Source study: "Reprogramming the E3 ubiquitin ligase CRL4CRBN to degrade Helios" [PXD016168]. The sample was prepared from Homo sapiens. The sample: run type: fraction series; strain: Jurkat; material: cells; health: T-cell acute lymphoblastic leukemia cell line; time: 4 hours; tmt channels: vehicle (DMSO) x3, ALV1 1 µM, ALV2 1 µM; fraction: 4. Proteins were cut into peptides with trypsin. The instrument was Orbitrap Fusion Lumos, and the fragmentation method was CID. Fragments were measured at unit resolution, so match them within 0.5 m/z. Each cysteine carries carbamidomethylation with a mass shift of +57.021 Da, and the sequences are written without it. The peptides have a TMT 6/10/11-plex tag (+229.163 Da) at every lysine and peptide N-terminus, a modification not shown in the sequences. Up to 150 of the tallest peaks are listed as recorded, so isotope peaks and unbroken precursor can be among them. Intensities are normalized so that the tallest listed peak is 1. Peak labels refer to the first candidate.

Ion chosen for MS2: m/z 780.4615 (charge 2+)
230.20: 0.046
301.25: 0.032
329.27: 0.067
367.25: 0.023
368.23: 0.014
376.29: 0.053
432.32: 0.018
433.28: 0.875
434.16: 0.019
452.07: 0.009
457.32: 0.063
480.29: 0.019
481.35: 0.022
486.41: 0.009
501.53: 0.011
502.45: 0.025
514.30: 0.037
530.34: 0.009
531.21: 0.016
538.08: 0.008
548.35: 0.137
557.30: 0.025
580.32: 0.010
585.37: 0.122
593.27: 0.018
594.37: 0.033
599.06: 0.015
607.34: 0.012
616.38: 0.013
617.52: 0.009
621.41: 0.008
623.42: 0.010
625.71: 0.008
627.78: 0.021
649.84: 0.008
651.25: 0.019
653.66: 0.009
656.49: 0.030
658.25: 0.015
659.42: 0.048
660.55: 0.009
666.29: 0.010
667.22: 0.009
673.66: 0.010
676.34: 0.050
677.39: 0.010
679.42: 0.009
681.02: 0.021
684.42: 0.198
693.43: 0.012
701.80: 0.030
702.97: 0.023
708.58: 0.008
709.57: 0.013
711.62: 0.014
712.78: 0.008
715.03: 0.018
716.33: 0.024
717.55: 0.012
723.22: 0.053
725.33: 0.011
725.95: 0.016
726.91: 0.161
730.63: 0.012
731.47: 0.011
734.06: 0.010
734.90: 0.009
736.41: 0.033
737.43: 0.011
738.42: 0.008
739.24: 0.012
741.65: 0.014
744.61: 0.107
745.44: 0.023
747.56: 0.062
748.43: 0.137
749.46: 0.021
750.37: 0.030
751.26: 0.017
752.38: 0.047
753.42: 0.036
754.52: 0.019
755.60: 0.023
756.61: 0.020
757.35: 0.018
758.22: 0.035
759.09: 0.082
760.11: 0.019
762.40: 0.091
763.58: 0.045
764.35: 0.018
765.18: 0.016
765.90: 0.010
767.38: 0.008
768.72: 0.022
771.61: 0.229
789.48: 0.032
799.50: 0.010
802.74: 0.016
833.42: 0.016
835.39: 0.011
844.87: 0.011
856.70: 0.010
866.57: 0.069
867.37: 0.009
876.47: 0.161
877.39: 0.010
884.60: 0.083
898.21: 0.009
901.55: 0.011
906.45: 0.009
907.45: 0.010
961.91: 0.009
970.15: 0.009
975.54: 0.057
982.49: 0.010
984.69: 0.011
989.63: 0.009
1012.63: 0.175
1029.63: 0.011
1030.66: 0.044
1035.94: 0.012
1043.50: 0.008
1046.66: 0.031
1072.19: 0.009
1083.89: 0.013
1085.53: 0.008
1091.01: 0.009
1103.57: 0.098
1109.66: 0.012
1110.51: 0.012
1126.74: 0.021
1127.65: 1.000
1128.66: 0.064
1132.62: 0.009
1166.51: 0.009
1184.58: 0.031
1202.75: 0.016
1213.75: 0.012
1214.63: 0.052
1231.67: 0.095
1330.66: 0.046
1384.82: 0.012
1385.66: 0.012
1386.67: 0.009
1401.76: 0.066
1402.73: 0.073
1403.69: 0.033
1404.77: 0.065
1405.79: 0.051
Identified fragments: b9 (1127.65); y2 (433.28); b5 (684.42); b8 (1012.63); y6 (876.47); y3 (548.35); b4 (585.37); y9 (1103.57); y10 (1231.67); b7 (884.60); b7-H2O (866.57); b1 (329.27); b9 isotope (1128.66); b2 (457.32); y7 (975.54); y1 (376.29); y10-NH3 (1214.63); y4 (676.34); y4-NH3 (659.42); b3 (514.30); a1 (301.25); y5 (789.48); b10 (1184.58); y8 (1046.66); a5 (656.49); a4 (557.30); y2 isotope (434.16); y4 isotope (677.39); y6 isotope (877.39); b7-H2O isotope (867.37); y4-NH3 isotope (660.55)
Peptide call: VQGAVSLQN[Deamidated]GK, 99%
Modifications: deamidation on N9 | Elemental formula: C62[13C]8H120N16[15N]2O21 | Calculated mass: 1558.9085 Da | Error: -0.0 ppm | Share of listed intensity explained: 56% | Bonds covered: 10 of 10 | From protein: MAP kinase-interacting serine/threonine-protein kinase 1 (MKNK1, Q9BUB5) | Protein's organism: Homo sapiens